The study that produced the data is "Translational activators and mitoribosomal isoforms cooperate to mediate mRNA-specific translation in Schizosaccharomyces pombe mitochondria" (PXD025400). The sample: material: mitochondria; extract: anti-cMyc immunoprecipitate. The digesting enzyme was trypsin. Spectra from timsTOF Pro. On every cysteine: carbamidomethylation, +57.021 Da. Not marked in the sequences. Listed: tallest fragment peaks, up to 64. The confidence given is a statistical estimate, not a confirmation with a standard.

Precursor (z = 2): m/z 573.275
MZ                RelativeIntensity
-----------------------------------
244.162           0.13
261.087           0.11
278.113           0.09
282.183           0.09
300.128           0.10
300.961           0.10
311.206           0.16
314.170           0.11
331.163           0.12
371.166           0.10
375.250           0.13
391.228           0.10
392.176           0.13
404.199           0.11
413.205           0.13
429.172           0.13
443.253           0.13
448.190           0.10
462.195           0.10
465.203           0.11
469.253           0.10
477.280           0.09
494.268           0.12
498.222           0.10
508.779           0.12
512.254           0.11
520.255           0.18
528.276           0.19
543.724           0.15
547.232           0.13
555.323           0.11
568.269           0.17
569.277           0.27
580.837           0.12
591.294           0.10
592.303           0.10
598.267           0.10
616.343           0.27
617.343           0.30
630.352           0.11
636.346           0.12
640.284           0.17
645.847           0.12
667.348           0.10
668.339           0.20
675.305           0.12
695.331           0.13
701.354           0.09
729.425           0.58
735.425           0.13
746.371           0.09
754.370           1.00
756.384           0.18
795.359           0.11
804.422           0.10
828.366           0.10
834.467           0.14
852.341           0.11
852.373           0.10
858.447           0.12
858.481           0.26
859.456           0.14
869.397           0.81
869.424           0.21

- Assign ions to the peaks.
  392.176 = b3 | 568.269 = y4 | 667.348 = y5 | 754.370 = y6 | 852.373 = y7-NH3 | 869.397 = y7

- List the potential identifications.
  LYDSVYTER [secure, 99%]

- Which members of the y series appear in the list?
  y4, y5, y6 and y7.

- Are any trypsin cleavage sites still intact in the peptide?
  No missed cleavages.

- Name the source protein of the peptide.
  Putative dipeptidyl aminopeptidase C2E11.08 (SPAC2E11.08, O14073), residues 677 to 685.

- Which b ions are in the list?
  b3.